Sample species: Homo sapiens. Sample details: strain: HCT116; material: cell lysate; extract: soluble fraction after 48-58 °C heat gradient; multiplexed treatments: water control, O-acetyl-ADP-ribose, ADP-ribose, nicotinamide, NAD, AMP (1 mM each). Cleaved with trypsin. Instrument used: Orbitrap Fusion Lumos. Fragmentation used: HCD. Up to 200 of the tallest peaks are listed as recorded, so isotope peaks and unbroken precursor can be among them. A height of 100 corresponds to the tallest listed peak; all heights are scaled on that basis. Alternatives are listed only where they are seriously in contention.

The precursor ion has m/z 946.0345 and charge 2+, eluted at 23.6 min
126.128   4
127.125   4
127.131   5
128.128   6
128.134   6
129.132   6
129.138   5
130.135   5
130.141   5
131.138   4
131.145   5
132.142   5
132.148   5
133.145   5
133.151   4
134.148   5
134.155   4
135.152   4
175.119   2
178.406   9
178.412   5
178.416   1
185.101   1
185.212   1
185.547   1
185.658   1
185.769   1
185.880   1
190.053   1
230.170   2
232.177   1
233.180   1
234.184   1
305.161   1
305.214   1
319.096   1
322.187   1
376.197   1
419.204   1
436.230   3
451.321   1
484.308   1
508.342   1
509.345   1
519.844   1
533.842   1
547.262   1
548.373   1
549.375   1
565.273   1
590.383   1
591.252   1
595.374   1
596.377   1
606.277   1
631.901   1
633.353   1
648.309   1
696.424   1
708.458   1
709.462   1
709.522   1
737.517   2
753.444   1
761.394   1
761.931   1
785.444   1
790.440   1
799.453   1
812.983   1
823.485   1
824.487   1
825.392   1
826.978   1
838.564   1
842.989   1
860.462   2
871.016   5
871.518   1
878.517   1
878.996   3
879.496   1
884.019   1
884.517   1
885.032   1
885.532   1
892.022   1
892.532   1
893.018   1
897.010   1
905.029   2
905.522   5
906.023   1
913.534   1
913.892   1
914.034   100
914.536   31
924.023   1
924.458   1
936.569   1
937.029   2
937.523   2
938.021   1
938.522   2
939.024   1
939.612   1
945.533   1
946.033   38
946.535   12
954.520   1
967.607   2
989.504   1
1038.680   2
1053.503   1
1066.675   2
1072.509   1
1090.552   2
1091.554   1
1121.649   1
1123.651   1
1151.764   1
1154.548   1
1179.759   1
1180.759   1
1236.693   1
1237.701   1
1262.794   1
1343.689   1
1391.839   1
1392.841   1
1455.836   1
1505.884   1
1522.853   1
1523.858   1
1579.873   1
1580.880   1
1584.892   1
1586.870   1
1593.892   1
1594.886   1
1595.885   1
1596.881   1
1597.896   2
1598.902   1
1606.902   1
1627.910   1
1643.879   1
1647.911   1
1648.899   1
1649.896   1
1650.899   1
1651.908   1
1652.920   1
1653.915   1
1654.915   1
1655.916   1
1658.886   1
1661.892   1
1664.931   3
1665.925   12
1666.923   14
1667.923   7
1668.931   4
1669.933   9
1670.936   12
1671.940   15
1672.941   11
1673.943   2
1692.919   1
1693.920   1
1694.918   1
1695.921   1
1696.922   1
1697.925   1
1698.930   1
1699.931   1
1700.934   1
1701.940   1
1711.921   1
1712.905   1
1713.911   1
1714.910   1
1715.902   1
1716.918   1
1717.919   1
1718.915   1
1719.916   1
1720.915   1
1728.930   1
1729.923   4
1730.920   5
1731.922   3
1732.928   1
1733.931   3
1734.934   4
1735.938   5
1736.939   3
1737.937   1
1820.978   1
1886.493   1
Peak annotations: 914.034 -> parent-CH4SO++, 946.033 -> parent++, 914.536 -> parent-CH4SO++ 13C, 946.535 -> parent++ 13C, 128.128 -> reporter ion, 128.134 -> reporter ion, 129.132 -> reporter ion, 130.135 -> reporter ion, 134.148 -> reporter ion, 129.138 -> reporter ion, 133.145 -> reporter ion, 132.142 -> reporter ion, 132.148 -> reporter ion, 131.145 -> reporter ion, 130.141 -> reporter ion, 127.131 -> reporter ion, 133.151 -> reporter ion, 127.125 -> reporter ion, 131.138 -> reporter ion, 134.155 -> reporter ion, 126.128 -> reporter ion, 135.152 -> reporter ion, 436.230 -> y3, 737.517 -> b1, 1090.552 -> y9-CH4SO, 1038.680 -> a4, 937.029 -> parent-H2O++, 937.523 -> parent-H2O++ 13C, 175.119 -> y1, 1066.675 -> b4, 967.607 -> b3, 860.462 -> y7-CH4SO, 1179.759 -> b5, 1391.839 -> b7-CH4SO, 565.273 -> y4, 1151.764 -> a5, 761.394 -> y6-CH4SO, 1154.548 -> y9, 305.214 -> intact tag, 989.504 -> y8-CH4SO, 590.383 -> b5++, 1698.930 -> b9-H2O, 1700.934 -> b9-H2O 13C2, 938.021 -> parent-H2O++ 13C2, 648.309 -> y5-CH4SO, 1699.931 -> b9-H2O 13C, 785.444 -> b8++, 838.564 -> b2, 924.458 -> y7, 1262.794 -> b6-CH4SO, 419.204 -> y3-NH3, 322.187 -> y2, 1091.554 -> y9-CH4SO 13C, 939.612 -> a3, 709.522 -> a1, 305.161 -> y2-NH3, 1455.836 -> b7, 1701.940 -> b9-H2O 13C3, 547.262 -> y4-H2O, 1180.759 -> b5 13C, 825.392 -> y6, 1505.884 -> b8-CH4SO, 1053.503 -> y8, 1392.841 -> b7-CH4SO 13C
Top hit: (tmtpro)-K(tmtpro)TEVLM(ox)ENFR (90%)
PTMs: a TMTpro tag on the N-terminus, a TMTpro tag on K1 and oxidation on M6; Molecular formula: C71[13C]14H141N17[15N]4O24S; Precursor mass error: +0.8 ppm; Matched intensity: 59%; Cleavages seen: 9 of 9; Protein: RuvB-like 1 (RUVBL1, Q9Y265); Taxon: Homo sapiens; Measured neutral mass: 1890.054 Da